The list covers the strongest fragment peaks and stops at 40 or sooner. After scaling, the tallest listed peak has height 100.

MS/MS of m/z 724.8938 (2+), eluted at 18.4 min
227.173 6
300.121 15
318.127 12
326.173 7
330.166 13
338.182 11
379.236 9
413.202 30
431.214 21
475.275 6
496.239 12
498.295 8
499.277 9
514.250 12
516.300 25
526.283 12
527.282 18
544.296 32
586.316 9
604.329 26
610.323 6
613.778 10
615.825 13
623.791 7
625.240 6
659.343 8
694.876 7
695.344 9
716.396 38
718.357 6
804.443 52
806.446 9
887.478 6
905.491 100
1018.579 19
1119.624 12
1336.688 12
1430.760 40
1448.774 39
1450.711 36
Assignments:
y5: 604.329
y7 +SL: 804.443
y8 +T: 905.491
y9 +L: 1018.579
y10 +T: 1119.624
b3 +LSE: 330.166
b4 +T: 431.214
b5 +L: 544.296
y5-18: 586.316
y8-18: 887.478
y11-18^2: 615.825
y12-18^2: 659.343
b4-18: 413.202
b5-18: 526.283
a5: 516.300
precursor: 1448.774
int. SET-18: 300.121
int. SET: 318.127
Candidate: LSETLTSLENTIK (fairly confident)
Monoisotopic mass: 1447.7770 Da
Error: -2.7 ppm
Backbone bonds with an ion: 5 of 12
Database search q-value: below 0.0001

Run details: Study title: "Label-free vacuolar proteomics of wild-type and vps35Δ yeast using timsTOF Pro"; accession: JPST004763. Species: Saccharomyces cerevisiae. Sample details: strain: BY4741; material: isolated vacuoles; genotype: vps35 deletion; time: stationary phase. Protein cleavage by trypsin. The instrument in this experiment was timsTOF Pro.